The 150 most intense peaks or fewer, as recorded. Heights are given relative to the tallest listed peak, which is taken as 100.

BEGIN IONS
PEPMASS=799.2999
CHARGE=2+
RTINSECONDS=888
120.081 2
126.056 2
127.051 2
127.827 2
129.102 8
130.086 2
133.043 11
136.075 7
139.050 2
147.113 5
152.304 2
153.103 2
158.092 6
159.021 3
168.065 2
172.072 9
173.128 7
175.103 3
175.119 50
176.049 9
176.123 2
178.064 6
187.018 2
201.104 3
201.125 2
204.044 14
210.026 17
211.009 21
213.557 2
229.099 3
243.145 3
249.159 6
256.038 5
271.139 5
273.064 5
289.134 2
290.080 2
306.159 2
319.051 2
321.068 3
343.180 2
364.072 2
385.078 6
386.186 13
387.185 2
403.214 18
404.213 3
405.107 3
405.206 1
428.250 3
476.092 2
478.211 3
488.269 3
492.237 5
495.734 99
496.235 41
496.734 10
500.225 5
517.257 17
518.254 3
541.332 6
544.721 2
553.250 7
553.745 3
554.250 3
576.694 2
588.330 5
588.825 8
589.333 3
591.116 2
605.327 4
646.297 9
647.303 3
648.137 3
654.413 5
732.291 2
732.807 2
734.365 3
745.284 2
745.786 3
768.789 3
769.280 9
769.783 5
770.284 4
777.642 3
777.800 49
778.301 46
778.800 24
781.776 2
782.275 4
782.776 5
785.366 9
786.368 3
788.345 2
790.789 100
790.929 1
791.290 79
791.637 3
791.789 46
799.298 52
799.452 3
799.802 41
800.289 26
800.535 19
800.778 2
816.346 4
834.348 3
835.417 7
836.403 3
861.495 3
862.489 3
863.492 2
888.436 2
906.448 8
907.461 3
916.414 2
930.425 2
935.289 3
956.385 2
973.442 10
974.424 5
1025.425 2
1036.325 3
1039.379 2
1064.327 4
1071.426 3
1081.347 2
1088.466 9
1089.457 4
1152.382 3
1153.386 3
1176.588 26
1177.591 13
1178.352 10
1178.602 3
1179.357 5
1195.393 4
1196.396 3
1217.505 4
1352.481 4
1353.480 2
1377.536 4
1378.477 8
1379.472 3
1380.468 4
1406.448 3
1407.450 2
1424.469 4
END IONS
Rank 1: [+43.0058]-C[+57.0215]C[+57.0215]EDGMRENPMR
Estimated confidence: strong, 90%
Source protein: Complement C3 (C3, P01024); Species: Homo sapiens; Observed mass: 1596.585 Da
Assigned peaks: imm C(cam) (133.043); y(1)-NH3 (158.092); y(1) (175.119); a(1) (176.049); y(1) isotope (176.123); internal PM-CO (201.104); b(1) (204.044); internal PM (229.099); y(2)-NH3 (289.134); internal C[+57.0215]E (290.080); y(2) (306.159); b(2) (364.072); y(3)-NH3 (386.186); y(3) (403.214); internal C[+57.0215]ED (405.107); y(8)++ (495.734); y(8)++ isotope (496.235); y(8)++ 2nd isotope (496.734); y(4)-NH3 (500.225); y(4) (517.257); y(9)++ (553.250); y(5) (646.297); y(5) isotope (647.303); y(6)-NH3 (785.366); y(6)-NH3 isotope (786.368); prec-NH3++ (790.789); prec-NH3++ isotope (791.290); prec-NH3++ 2nd isotope (791.789); prec++ (799.298); prec++ isotope (799.802); y(7)-NH3 (916.414); b(7)-NH3 (935.289); y(8)-NH3 (973.442); b(8)-NH3 (1064.327); b(8) (1081.347); y(9)-NH3 (1088.466); b(9)-NH3 (1178.352); b(9)-NH3 isotope (1179.357); b(9) (1195.393); b(9) isotope (1196.396); y(10)-NH3 (1217.505); y(11)-NH3 (1377.536); b(11)-NH3 (1406.448); b(11)-NH3 isotope (1407.450)

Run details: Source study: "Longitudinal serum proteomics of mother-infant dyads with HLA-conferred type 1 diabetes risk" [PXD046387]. Sample source (organism): Homo sapiens. The protease here was trypsin. Acquisition details: instrument Q Exactive HF, fragmentation HCD.